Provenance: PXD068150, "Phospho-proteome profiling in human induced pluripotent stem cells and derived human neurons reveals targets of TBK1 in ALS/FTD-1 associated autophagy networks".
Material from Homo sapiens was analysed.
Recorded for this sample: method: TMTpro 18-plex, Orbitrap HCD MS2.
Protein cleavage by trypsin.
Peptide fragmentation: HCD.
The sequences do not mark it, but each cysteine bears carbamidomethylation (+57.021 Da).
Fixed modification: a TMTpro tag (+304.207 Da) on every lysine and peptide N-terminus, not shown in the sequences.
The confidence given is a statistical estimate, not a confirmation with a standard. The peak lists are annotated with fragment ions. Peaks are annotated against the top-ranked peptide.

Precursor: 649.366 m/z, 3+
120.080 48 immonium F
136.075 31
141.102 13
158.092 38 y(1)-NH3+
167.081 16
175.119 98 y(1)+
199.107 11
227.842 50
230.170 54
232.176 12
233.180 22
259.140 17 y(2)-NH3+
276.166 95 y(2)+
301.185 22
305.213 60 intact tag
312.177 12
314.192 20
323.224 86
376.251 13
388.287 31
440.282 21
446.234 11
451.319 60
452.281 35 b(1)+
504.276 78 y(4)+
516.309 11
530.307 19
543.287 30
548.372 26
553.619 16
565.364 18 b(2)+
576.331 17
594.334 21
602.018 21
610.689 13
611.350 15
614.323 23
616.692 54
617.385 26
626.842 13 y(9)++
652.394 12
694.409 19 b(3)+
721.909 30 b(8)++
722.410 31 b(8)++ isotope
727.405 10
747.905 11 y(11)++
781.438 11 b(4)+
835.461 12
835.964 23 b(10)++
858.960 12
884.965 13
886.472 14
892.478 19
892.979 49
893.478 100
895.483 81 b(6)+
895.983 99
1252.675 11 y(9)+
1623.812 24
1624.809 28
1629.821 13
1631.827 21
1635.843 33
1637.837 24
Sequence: FLESGGKDVETR [high, 99%]
Modified residues: only the fixed ones; Molecular formula: C73[13C]14H142N18[15N]4O27; Calculated mass: 1945.0766 Da; Intensity explained: 36%; Bonds covered: 8 of 11; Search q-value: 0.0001; Protein: PTB domain-containing engulfment adapter protein 1 (GULP1, Q9UBP9); Location: 152-163; Organism: Homo sapiens; Neutral mass: 1945.076 Da